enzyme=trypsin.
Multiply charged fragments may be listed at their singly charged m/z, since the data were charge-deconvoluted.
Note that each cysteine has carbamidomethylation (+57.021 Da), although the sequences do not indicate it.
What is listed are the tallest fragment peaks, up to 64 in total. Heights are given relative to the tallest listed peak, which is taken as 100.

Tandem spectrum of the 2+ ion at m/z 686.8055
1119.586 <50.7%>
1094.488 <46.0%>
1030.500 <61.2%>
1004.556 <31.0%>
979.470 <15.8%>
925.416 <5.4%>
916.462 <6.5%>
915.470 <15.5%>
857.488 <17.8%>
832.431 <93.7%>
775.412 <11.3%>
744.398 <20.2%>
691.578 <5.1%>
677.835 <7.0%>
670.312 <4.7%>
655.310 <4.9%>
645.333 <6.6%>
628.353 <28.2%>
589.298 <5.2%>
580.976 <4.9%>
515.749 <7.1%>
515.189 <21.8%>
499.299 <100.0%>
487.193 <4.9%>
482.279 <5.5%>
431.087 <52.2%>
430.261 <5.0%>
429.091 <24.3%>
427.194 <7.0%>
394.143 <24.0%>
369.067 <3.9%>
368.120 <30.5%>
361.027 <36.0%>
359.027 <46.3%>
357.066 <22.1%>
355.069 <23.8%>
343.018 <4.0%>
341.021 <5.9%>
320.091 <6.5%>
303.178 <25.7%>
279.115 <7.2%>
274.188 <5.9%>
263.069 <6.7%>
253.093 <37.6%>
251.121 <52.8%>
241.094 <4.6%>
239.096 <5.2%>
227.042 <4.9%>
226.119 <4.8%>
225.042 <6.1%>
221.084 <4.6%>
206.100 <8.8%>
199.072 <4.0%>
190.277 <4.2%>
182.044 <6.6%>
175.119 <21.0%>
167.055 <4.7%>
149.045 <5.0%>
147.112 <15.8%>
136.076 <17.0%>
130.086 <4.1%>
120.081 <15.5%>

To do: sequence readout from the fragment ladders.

The neutral mass is 1371.596 Da for the 2+ precursor at m/z 686.8055.

Start at 19.018 (water plus a proton) and follow the y series from the C-terminus:
y1 175.119: +156.101 = R
y2 274.188: +99.069 = V
y4 499.299: +225.111 = a mass that would fit P + Q
y5 628.353: +129.054 = E
y6 775.412: +147.059 = F
y7 832.431: +57.019 = G
y8 979.470: +147.039 = M(+15.99)
y9 1094.488: +115.018 = D
Going from the last y ion to the whole peptide (MH+): 278.12 = a mass that would fit F + M

From a start of one proton (1.007), the b ions read from the N-terminal end:
b2 279.115: +278.108 = a mass that would fit D + Y, or F + M
b3 394.143: +115.028 = D

What the steps support is (278.108 Da)DM(ox)GFE(225.111 Da)VR; they leave the rest open.

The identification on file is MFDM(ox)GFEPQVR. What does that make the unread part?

The gap of 278.108 is MF, calculated 278.109.
The gap of 225.111 is PQ, calculated 225.111.
Total: 1371.595 Da calculated, 1371.596 Da from the precursor.

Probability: 99%
Assignments:
* 120.08 = F immonium
* 175.12 = y1
* 251.12 = a2
* 274.19 = y2
* 279.12 = b2
* 320.09 = internal DM(ox)G
* 394.14 = b3
* 482.28 = y4-NH3
* 499.30 = y4
* 628.35 = y5
* 775.41 = y6
* 832.43 = y7
* 915.47 = y8-CH4SO
* 979.47 = y8
* 1030.50 = y9-CH4SO
* 1094.49 = y9